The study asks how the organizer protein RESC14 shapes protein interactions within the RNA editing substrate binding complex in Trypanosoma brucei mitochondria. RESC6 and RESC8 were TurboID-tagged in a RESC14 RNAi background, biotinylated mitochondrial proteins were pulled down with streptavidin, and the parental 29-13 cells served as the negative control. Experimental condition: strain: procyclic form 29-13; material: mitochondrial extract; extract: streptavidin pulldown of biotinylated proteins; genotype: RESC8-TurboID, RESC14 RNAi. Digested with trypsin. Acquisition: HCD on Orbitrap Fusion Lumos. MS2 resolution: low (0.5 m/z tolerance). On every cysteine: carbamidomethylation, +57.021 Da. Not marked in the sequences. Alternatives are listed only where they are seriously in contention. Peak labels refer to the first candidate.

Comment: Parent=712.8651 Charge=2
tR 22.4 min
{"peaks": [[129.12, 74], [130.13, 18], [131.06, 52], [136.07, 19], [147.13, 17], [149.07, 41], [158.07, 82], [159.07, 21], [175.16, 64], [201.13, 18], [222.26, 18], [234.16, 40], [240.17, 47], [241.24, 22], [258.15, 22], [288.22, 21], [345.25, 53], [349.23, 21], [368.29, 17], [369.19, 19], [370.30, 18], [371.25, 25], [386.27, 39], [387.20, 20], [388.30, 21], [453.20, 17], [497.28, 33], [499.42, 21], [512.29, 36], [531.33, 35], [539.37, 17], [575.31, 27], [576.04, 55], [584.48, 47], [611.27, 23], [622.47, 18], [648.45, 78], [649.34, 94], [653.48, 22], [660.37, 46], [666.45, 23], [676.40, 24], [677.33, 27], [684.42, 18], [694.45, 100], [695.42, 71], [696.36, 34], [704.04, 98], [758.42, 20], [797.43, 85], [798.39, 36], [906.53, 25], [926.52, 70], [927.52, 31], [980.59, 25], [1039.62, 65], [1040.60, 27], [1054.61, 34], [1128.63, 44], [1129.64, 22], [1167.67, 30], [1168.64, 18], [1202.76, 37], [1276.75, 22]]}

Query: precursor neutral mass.
By the relation M = (m/z − 1.00728) × 2, M is 1423.716 Da.

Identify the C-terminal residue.
R, that is, arginine.

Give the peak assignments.
y_1 +R: 175.16
y_3 +AV: 345.25
y_5 +AD: 531.33
y_6 +E: 660.37
y_7 +H: 797.43
y_8 +E: 926.52
y_9 +L: 1039.62
y_10 +Q: 1167.67
y_10^2: 584.48
y_11^2 +K: 648.45
b_2 +EK: 258.15
b_3 +Q: 386.27
b_4 +L: 499.42
y_10-18^2: 575.31
b_2-18: 240.17
b_3-18: 368.29
b_3-17: 369.19
b_5-17: 611.27
prec-18^2: 704.04
y_7+i: 798.39
y_8+i: 927.52
y_9+i: 1040.60
y_10+i: 1168.64

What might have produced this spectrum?
EKQLEHEADAVR
P(correct): 0.99
Runners-up: none found

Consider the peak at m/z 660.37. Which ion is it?
The peak at m/z 660.37 comes from y_6, that is, the last 6 residues (EADAVR), charge 1+.

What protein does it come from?
Expression site-associated gene 10 (ESAG10) protein (Tb427.BES134.1, B3GVM8), residues 331 to 342.

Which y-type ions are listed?
y1, y3, y5, y6, y7, y8, y9, y10 and y11.